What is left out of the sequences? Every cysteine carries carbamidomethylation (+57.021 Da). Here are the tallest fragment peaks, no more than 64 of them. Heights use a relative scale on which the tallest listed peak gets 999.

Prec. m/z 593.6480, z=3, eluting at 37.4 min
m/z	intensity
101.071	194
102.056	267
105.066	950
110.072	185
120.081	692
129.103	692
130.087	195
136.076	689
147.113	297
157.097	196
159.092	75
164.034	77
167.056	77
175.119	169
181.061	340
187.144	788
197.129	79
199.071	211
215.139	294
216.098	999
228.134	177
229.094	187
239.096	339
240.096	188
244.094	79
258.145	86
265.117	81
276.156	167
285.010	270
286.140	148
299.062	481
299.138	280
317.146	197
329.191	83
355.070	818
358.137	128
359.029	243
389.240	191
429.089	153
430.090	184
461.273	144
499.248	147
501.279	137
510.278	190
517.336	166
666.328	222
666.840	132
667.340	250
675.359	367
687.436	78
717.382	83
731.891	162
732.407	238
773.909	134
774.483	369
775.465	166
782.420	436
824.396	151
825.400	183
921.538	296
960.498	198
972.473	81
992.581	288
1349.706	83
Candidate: SQTINNEAFSGIKIEK (0.99)
Formula: C77H127N21O27
Error: +0.6 ppm
Explained intensity: 44%
Protein's organism: Homo sapiens
Neutral mass: 1777.922 Da
Peak assignments:
101.071	194	imm Q
102.056	267	imm E
105.066	950	?
110.072	185	?
120.081	692	imm F
129.103	692	y(1)-18
130.087	195	y(1)-17
136.076	689	?
147.113	297	y(1)
157.097	196	?
159.092	75	?
164.034	77	?
167.056	77	?
175.119	169	?
181.061	340	?
187.144	788	?
197.129	79	?
199.071	211	b(2)-17
215.139	294	?
216.098	999	b(2)
228.134	177	?
229.094	187	?
239.096	339	?
240.096	188	?
244.094	79	?
258.145	86	y(2)-18
265.117	81	?
276.156	167	y(2)
285.010	270	?
286.140	148	?
299.062	481	?
299.138	280	b(3)-18
317.146	197	b(3)
329.191	83	?
355.070	818	?
358.137	128	int(NNE)
359.029	243	?
389.240	191	y(3)
429.089	153	?
430.090	184	?
461.273	144	y(8)^2+
499.248	147	?
501.279	137	?
510.278	190	?
517.336	166	y(4)
666.328	222	?
666.840	132	y(12)-17^2+
667.340	250	?
675.359	367	y(12)^2+
687.436	78	y(6)
717.382	83	?
731.891	162	y(13)^2+
732.407	238	?
773.909	134	y(14)-17^2+
774.483	369	y(7)
775.465	166	?
782.420	436	y(14)^2+
824.396	151	?
825.400	183	?
921.538	296	y(8)
960.498	198	?
972.473	81	?
992.581	288	y(9)
1349.706	83	y(12)

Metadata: Sample from Homo sapiens. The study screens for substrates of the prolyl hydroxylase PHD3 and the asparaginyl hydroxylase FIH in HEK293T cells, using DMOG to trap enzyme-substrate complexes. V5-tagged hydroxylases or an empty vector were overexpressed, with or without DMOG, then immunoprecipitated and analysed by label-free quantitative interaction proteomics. The sample: strain: HEK293T; medium: DMEM with 10% fetal calf serum and 2 mM glutamine; method: Q Exactive, HCD, label-free. Protease used: trypsin. Fragment ions were generated by HCD.